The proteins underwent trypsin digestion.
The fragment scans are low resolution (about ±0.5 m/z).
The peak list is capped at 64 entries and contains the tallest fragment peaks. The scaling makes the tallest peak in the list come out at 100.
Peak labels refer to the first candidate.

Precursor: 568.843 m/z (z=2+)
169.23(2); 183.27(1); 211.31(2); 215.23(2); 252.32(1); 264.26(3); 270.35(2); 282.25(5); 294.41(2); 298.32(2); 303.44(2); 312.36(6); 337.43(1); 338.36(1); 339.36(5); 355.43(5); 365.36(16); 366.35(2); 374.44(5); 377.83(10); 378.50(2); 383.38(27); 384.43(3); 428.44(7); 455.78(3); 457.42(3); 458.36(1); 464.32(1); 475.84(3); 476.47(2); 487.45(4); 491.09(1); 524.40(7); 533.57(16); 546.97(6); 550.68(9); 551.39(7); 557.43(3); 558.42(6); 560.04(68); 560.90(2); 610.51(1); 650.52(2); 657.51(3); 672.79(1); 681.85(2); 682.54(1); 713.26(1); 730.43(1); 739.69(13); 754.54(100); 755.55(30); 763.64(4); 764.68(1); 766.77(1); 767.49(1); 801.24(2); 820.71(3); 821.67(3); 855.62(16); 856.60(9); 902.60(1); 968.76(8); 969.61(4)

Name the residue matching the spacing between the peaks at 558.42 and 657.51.
Measured gap 99.09 versus residue mass 99.07: a match to valine (V).

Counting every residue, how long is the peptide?
Length: 12 residues.

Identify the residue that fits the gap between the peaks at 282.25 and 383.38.
Difference 101.13, in line with threonine (T) (residue mass 101.05).

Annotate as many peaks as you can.
303.44 [y3 +AGR], 374.44 [y4 +A], 487.45 [y5 +I], 558.42 [y6 +A], 657.51 [y7 +V], 754.54 [y8 +P], 377.83 [y8++], 855.62 [y9 +T], 428.44 [y9++], 968.76 [y10 +L], 533.57 [y11++ +P], 282.25 [b3 +APL], 383.38 [b4 +T], 650.52 [b7 +PVA], 763.64 [b8 +I], 215.23 [y2-NH3], 264.26 [b3-H2O], 365.36 [b4-H2O], 355.43 [a4], 560.04 [p-H2O++], 366.35 [b4-H2O iso1], 384.43 [b4 iso1], 755.55 [y8 iso1], 764.68 [b8 iso1], 856.60 [y9 iso1], 969.61 [y10 iso1]

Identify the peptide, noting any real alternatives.
APLTPVAIAAGR
Probability: 99%

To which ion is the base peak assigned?
The peak at m/z 754.54 comes from y8, that is, the last 8 residues (PVAIAAGR), charge 1+.

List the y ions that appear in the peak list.
y3, y4, y5, y6, y7, y8, y9, y10 and y11.